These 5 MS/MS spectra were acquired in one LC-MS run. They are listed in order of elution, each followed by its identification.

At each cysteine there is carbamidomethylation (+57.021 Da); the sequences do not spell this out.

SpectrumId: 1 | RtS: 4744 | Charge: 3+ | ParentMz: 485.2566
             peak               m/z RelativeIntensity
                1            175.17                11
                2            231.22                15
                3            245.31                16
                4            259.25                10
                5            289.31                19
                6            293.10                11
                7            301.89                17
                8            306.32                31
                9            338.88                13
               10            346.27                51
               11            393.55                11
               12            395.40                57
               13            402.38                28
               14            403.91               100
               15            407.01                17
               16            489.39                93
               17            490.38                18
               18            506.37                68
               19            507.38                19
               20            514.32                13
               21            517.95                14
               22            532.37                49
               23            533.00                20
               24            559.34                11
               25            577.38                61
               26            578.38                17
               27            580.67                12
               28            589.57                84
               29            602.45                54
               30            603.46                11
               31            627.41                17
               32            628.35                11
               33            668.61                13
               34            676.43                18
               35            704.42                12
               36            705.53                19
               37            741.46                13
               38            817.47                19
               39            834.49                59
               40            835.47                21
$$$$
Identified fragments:
y1: 175.17
y4++: 245.31
b2-H2O: 259.25
y2: 289.31
y5++: 301.89
y10+++: 393.55
y3: 402.38
y7++: 407.01
y4: 489.39
y4 isotope: 490.38
b9-H2O++: 517.95
y9++: 532.37
y10++: 589.57
y5: 602.45
y5 isotope: 603.46
Proposed peptide: EFNNHPILSLNR (0.99)
Modified residues: none
Elemental formula: C64H100N20O19
Precursor mass error: +0.4 ppm
Order taken from the database: E1-F2, N4-H5, P6-I7

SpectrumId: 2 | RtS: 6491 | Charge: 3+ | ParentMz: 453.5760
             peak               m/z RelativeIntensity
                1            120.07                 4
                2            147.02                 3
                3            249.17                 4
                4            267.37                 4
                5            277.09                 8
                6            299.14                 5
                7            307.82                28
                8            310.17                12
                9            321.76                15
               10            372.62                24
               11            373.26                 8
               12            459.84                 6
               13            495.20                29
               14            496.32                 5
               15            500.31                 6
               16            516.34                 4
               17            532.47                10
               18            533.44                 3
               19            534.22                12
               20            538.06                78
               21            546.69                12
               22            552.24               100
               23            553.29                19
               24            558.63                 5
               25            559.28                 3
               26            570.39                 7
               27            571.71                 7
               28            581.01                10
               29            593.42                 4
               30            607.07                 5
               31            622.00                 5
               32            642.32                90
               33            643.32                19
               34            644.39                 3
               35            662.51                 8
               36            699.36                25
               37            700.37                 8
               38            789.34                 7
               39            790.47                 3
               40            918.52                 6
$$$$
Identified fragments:
F immonium: 120.07
y1: 147.02
y2: 310.17
b5-H2O++: 321.76
y8+++: 373.26
b7-H2O++: 459.84
b4-H2O: 495.20
b8-H2O++: 516.34
y4-H2O: 534.22
y4: 552.24
y4 isotope: 553.29
b5-H2O: 642.32
b5-H2O isotope: 643.32
y5: 699.36
y5 isotope: 700.37
b6-H2O: 789.34
b6-H2O isotope: 790.47
b7-H2O: 918.52
Proposed peptide: EIRNFFEIYK (0.99)
Modified residues: none
Elemental formula: C65H95N15O17
Precursor mass error: +2.3 ppm
Order taken from the database: E1-I2, R3-F5, E7-I8

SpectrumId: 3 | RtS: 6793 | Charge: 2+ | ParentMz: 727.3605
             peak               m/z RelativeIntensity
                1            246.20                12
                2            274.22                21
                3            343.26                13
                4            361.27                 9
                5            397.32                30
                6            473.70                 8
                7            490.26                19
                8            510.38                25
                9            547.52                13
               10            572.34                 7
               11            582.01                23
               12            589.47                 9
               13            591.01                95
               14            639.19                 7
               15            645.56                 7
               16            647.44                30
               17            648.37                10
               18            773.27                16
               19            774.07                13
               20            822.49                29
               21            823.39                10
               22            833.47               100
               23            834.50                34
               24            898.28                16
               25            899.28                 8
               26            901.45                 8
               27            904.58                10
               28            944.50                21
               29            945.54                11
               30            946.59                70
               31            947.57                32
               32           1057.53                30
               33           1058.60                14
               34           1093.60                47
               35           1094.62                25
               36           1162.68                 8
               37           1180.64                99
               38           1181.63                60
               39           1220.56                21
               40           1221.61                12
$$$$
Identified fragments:
a2: 246.20
b2: 274.22
b3-H2O: 343.26
b3: 361.27
y3: 397.32
y8++: 473.70
b4-H2O: 490.26
y4: 510.38
y9++: 547.52
y10-H2O++: 582.01
y10++: 591.01
b11-H2O++: 645.56
y5: 647.44
y5 isotope: 648.37
y7: 833.47
y7 isotope: 834.50
b8: 944.50
b8 isotope: 945.54
y8: 946.59
y8 isotope: 947.57
b9: 1057.53
b9 isotope: 1058.60
y9: 1093.60
y9 isotope: 1094.62
y10-H2O: 1162.68
y10: 1180.64
y10 isotope: 1181.63
b10: 1220.56
b10 isotope: 1221.61
Proposed peptide: SWSFLDAHIYSK (0.99)
Modified residues: none
Elemental formula: C69H96N16O19
Precursor mass error: +1.8 ppm
Order taken from the database: S1-W2, D6-A7, S11-K12

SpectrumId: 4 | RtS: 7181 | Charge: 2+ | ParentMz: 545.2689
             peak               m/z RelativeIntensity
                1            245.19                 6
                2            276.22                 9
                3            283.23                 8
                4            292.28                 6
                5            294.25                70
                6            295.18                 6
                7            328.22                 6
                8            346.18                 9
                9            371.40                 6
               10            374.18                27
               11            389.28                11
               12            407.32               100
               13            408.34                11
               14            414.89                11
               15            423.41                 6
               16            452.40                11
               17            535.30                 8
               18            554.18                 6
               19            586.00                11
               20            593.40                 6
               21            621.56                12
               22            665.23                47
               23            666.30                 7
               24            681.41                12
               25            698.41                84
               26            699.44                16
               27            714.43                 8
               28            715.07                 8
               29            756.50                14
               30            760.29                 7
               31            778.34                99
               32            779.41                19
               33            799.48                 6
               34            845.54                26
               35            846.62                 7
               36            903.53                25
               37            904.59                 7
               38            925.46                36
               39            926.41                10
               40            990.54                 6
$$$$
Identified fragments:
b2: 245.19
y2-H2O: 276.22
y2: 294.25
b3-H2O: 374.18
y3-H2O: 389.28
y3: 407.32
y3 isotope: 408.34
y6++: 423.41
y4: 535.30
b5-H2O: 665.23
y5-NH3: 681.41
y5: 698.41
y5 isotope: 699.44
b6-H2O: 778.34
y6: 845.54
y6 isotope: 846.62
b7-H2O: 925.46
Proposed peptide: EDFYQLFK (0.99)
Modified residues: none
Elemental formula: C53H72N10O15
Precursor mass error: +4.9 ppm
Order taken from the database: E1-D2, F7-K8

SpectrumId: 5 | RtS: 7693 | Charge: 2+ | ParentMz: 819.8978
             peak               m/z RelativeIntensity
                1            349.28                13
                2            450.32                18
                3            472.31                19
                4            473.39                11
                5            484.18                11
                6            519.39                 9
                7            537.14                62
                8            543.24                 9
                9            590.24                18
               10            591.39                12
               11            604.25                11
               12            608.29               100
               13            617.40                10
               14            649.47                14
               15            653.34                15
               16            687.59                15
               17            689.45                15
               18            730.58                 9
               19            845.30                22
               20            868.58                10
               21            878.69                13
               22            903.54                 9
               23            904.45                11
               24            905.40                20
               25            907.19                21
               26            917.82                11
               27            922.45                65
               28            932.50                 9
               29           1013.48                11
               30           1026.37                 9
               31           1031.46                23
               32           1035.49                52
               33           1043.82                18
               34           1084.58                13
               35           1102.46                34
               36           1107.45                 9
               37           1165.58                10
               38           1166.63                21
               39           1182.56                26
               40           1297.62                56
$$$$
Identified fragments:
y3: 349.28
y4: 450.32
y5: 537.14
y6-H2O: 590.24
b5: 604.25
y6: 608.29
y12++: 649.47
b7: 845.30
y9-H2O or a8: 904.45
y9-NH3: 905.40
y9: 922.45
b8: 932.50
b9-H2O: 1013.48
b9: 1031.46
y10: 1035.49
b10-H2O: 1084.58
b10: 1102.46
y11: 1182.56
y12: 1297.62
Proposed peptide: DLLDM[Oxidation]LQSVASTSDK (0.99)
Modified residues: oxidation on M5
Elemental formula: C67H115N17O28S
Precursor mass error: -0.5 ppm
Order taken from the database: D1-L3, S13-K15

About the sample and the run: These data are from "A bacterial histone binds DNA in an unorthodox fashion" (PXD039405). Sample conditions: organism: Bdellovibrio bacteriovorus; material: cells; extract: sucrose gradient top fraction (soluble cytosolic proteins); method: LTQ Orbitrap Velos, CID, 120 min stepped gradient. enzyme=trypsin. Fragment ions were generated by CID. Fragments were measured at unit resolution, so match them within 0.5 m/z.